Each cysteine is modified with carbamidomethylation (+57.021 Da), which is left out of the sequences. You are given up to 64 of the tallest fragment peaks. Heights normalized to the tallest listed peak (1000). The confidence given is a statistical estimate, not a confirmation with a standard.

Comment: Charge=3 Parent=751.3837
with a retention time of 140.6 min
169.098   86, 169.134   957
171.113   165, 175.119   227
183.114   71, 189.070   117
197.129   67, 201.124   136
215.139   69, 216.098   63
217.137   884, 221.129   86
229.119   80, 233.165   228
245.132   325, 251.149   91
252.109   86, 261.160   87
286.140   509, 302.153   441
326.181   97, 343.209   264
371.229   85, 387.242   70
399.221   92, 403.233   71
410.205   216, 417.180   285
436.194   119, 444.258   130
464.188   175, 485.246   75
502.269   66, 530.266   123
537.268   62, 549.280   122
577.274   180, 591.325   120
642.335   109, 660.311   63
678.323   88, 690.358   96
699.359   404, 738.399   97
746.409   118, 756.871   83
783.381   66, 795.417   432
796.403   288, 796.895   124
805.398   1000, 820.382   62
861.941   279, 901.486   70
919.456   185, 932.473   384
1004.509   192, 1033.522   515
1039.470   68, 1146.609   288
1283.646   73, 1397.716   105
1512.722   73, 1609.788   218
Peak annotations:
mz,ion
169.10,int PA
171.11,int GL
175.12,y1
189.07,int MG
197.13,int LT-H2O
201.12,int LD-CO
215.14,int LT
217.14,a2
229.12,int LD
245.13,b2
251.15,int HL
252.11,int GGH
286.14,int GLD
302.15,b3
326.18,y3-NH3
343.21,y3
417.18,int MGLD
444.26,y4
464.19,int PDGGH
502.27,a5
530.27,b5
577.27,int PDGGHL
591.33,y5
642.34,y11(2+)
690.36,y13-H2O(2+)
699.36,y13(2+)
738.40,y6
756.87,y14(2+)
795.42,y7
805.40,y15(2+)
861.94,y16(2+)
919.46,y17(2+)
932.47,y8
1004.51,y19(2+)
1033.52,y9
1146.61,y10
1397.72,y13
1512.72,y14
1609.79,y15
Plausible peptides: {"IMGLDLPDGGHLTHGFFTPAR": "very high, 99%"}
Modifications: none
Formula: C102H154N28O28S
Calculated mass: 2251.1208 Da
Error: +3.8 ppm
Intensity explained: 73%
Backbone bonds with an ion: 17 of 20
Protein's organism: Caenorhabditis elegans
Measured neutral mass: 2251.129 Da

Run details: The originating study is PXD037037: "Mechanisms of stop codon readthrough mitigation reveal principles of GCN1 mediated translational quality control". Organisms in this study: Caenorhabditis elegans and Homo sapiens. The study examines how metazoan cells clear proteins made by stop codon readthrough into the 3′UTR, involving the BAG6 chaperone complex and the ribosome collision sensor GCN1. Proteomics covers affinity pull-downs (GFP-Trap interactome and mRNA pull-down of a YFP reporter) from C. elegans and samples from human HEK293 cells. Worm lysates were used for GFP-Trap or UV-crosslinked biotinylated-probe mRNA pull-down. Bound proteins were digested on-bead with the iST kit (trypsin) and measured label-free on a Q Exactive HF. Cleavage enzyme: trypsin. Fragment spectra were generated by HCD and measured on Q Exactive HF.